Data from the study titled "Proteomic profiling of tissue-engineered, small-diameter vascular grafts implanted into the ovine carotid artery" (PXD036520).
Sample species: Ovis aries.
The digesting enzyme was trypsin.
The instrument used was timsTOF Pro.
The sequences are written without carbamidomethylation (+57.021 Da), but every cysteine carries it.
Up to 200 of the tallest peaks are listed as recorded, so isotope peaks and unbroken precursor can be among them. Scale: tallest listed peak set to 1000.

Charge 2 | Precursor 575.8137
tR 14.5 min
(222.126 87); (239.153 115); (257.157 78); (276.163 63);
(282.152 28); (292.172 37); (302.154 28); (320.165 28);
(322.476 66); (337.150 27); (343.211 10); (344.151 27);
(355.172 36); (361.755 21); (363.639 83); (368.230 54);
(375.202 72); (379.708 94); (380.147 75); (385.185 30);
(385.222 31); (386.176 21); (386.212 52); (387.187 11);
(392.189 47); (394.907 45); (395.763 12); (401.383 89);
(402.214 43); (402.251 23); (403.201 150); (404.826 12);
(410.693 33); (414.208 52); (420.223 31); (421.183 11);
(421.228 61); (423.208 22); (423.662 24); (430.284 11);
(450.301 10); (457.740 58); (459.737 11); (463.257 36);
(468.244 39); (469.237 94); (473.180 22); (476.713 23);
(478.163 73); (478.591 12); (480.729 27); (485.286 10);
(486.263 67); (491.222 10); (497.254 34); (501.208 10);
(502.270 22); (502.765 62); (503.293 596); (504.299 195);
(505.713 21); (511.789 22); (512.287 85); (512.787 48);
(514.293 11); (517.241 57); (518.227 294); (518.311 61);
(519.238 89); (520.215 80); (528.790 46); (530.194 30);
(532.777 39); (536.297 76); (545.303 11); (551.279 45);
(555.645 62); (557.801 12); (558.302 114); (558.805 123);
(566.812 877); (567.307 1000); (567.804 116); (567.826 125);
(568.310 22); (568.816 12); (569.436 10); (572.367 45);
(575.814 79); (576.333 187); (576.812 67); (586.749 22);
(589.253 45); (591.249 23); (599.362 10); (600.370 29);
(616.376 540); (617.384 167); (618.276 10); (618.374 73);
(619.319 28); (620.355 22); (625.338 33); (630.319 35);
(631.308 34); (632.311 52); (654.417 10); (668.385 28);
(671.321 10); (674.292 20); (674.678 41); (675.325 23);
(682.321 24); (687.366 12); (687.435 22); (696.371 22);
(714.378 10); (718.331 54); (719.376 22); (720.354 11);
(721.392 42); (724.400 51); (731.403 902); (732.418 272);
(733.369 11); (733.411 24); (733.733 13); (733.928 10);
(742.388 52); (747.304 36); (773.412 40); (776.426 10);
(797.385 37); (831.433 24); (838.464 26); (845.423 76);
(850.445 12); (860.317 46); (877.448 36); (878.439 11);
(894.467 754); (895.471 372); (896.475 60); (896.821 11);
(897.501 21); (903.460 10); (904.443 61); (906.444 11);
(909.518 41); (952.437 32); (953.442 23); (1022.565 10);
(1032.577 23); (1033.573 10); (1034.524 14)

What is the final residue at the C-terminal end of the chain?
Arginine, R.

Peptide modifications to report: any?
None.

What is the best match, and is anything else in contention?
  QKYDITNLR, 0.99

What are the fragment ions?
402.251 y3, 503.293 y4, 616.376 y5, 731.403 y6, 894.467 y7, 1022.565 y8, 511.789 y8^2, 257.157 b2, 420.223 b3, 385.222 y3-17, 485.286 y4-18, 486.263 y4-17, 714.378 y6-17, 877.448 y7-17, 239.153 b2-18, 402.214 b3-18, 403.201 b3-17, 517.241 b4-18, 518.227 b4-17, 630.319 b5-18, 631.308 b5-17, 845.423 b7-18, 423.208 b7-18^2, 566.812 precursor-18^2, 567.307 precursor-17^2, 575.814 precursor^2, 504.299 y4 iso1, 567.804 precursor-17^2 iso1, 568.310 precursor-17^2 iso2, 568.816 precursor-17^2 iso3, 617.384 y5 iso1, 895.471 y7 iso1, 896.475 y7 iso2

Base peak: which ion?
What appears at m/z 567.307 is precursor-17^2, namely the whole peptide after loss of ammonia.